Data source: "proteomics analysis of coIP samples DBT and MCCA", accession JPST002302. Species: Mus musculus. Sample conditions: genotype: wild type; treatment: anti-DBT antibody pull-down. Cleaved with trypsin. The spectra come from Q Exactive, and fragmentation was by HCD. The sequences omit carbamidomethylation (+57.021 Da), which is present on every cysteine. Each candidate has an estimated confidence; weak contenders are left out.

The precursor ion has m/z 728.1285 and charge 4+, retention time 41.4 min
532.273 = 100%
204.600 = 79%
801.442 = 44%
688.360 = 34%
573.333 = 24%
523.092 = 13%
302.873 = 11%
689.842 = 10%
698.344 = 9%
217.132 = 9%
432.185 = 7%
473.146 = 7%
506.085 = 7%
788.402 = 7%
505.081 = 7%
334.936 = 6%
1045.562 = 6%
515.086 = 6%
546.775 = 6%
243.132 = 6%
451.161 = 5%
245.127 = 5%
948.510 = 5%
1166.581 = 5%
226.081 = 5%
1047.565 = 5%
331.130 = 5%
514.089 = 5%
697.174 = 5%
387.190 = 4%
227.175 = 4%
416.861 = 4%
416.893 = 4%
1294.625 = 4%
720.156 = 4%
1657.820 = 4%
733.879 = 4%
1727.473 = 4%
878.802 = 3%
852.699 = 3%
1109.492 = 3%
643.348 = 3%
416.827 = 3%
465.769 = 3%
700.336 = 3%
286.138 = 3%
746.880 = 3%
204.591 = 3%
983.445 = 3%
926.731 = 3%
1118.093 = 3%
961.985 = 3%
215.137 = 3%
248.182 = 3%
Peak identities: 573.333 (y(5)) | 688.360 (y(6)) | 801.442 (y(7)) | 948.510 (y(8)) | 1045.562 (y(9)) | 286.138 (b(3)) | 1166.581 (b(11)) | 1294.625 (b(12)) | 698.344 (b(13)(2+))
ID: LGDPAEYAHLVQTIIENPFLN(deam)GEVIR (90%)
Modified residues: deamidation on N21 | Explained intensity: 26% | Protein match: 3-hydroxyacyl-CoA dehydrogenase type-2 (Hsd17b10, O08756) | Location: 227-252 | Protein's organism: Mus musculus | Measured neutral mass: 2908.485 Da | Residues the ladder does not order: L1-D3, P4-V11, I14-N17, G22-R26